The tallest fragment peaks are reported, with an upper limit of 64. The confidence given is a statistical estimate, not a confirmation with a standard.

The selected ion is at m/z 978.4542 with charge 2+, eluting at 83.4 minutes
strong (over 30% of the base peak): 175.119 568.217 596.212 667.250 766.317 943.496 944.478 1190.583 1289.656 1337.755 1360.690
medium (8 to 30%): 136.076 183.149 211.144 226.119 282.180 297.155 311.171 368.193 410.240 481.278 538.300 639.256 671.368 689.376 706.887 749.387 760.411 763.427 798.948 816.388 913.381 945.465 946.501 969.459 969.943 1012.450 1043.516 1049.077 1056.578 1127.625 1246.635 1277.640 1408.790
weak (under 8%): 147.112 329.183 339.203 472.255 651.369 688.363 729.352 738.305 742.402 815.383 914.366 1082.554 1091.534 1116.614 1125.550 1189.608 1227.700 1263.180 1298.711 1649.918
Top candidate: C[Pyro-carbamidomethyl]LSDHAVFVQSYYLDR
Probability correct: 0.70
Fragment matches: 175.12: y1; 729.35: y5; 816.39: y6; 1043.52: y8; 1190.58: y9; 1289.66: y10; 1360.69: y11; 596.21: b5; 667.25: b6; 766.32: b7; 913.38: b8; 1012.45: b9; 568.22: a5; 639.26: a6; 969.94: precursor-17^2+; 136.08: imm(Y)

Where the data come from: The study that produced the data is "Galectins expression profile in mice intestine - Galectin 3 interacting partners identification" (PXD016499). Species sampled: Mus musculus. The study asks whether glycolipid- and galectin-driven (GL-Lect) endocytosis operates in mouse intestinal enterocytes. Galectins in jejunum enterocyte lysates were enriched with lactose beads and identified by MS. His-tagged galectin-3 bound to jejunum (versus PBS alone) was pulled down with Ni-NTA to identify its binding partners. Enzyme: trypsin. The experiment used HCD for fragmentation.